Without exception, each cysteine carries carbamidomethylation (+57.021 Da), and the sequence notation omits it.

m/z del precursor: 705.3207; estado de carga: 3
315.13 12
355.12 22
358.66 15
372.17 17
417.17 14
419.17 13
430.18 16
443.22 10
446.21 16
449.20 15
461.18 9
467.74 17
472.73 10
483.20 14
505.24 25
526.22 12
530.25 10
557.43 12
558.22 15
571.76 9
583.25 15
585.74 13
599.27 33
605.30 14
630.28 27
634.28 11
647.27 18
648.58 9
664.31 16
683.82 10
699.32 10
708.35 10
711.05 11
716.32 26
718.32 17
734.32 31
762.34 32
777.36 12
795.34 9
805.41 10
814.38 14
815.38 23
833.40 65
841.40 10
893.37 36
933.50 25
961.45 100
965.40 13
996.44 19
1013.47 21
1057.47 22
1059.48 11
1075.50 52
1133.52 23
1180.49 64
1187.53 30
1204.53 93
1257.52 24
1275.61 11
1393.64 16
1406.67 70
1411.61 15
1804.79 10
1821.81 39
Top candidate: LKVEGYSGTAGDSMAYHN[Deamidated]GR
Confidence: 40%
Runners-up: none in contention
Measured neutral mass: 2112.940 Da
Ions assigned: {"718.32": "y6", "526.22": "y9^2+", "699.32": "precursor-H2O^3+"}

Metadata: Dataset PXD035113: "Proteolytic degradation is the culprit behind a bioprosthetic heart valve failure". The analysed material came from Homo sapiens. Proteins were digested with trypsin. Instrument used: maXis.